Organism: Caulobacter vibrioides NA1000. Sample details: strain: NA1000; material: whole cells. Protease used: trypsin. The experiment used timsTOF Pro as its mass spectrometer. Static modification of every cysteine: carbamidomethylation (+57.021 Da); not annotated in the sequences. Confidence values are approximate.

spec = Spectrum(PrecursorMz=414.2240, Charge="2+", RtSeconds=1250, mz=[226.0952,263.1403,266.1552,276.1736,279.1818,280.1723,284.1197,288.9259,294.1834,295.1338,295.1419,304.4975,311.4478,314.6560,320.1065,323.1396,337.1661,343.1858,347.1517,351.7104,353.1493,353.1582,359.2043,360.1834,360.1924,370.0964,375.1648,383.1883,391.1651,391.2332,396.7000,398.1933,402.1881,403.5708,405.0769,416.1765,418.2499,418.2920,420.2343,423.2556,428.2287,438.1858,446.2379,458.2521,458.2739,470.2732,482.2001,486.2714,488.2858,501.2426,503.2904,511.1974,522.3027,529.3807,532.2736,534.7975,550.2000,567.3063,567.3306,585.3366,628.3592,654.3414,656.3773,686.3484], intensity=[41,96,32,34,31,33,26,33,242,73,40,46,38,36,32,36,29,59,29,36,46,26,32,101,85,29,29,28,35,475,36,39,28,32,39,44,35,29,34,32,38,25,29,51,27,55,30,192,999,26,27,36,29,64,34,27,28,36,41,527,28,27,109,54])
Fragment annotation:
ion	m/z
y2	294.1834
b4-NH3	323.1396
y3	391.2332
y4-H2O	470.2732
y4	488.2858
y5	585.3366
y6	656.3773
Proposed peptide: GNAPPPFK
Chance of being right: 0.99
Molecular formula: C39H58N10O10
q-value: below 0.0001
From protein: GT1-family glycosyltransferase (CCNA_00469, A0A0H3C3T2)
Location: 219-226
Organism: Caulobacter vibrioides
Neutral mass: 826.433 Da